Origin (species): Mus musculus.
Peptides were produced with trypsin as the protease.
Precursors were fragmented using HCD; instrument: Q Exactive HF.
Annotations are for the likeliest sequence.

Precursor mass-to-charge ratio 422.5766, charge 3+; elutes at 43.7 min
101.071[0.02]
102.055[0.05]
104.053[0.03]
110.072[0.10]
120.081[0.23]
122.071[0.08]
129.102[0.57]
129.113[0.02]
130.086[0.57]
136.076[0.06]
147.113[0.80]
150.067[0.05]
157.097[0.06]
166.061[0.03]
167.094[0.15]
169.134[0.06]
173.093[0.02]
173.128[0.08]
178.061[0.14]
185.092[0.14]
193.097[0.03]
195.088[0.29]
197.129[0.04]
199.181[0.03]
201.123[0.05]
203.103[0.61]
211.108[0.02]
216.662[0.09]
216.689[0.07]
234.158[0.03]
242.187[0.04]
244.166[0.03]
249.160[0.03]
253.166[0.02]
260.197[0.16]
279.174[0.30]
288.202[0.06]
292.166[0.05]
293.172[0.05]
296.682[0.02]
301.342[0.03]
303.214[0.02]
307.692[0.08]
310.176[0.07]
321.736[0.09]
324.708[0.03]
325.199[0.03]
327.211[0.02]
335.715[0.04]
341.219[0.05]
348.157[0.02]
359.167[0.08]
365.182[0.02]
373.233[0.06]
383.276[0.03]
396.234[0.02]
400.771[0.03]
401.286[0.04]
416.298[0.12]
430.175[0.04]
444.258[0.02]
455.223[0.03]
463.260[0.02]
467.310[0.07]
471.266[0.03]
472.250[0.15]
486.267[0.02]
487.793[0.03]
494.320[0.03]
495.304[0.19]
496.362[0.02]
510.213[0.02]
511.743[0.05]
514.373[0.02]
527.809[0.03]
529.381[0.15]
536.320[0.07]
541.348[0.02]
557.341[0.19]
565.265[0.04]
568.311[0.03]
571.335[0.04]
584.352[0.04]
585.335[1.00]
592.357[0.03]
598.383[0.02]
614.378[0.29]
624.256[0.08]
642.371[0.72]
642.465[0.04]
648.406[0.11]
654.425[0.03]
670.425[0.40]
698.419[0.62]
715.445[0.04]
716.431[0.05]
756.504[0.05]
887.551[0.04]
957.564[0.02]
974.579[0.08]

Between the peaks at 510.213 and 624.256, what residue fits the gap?
Here the gap is 114.043, a match for asparagine (N) with its residue mass of 114.043.

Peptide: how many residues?
The peptide has 11 residues.

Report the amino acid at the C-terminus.
Lysine (K)

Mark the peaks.
147.113 is y(1), 303.214 is y(2), 416.298 is y(3), 529.381 is y(4), 642.465 is y(5), 321.736 is y(5)^2, 756.504 is y(6), 887.551 is y(7), 974.579 is y(8), 487.793 is y(8)^2, 536.320 is y(9)^2, 195.088 is b(2), 510.213 is b(5), 624.256 is b(6), 129.102 is y(1)-18, 130.086 is y(1)-17, 527.809 is y(9)-17^2, 167.094 is a(2), 341.219 is internal NLL, 383.276 is internal LLR, 430.175 is internal PSMN, 496.362 is internal LLLR, 104.053 is immonium M, 110.072 is immonium H, 129.113 is immonium R

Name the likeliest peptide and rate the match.
* GHPSMNLLLRK (0.99)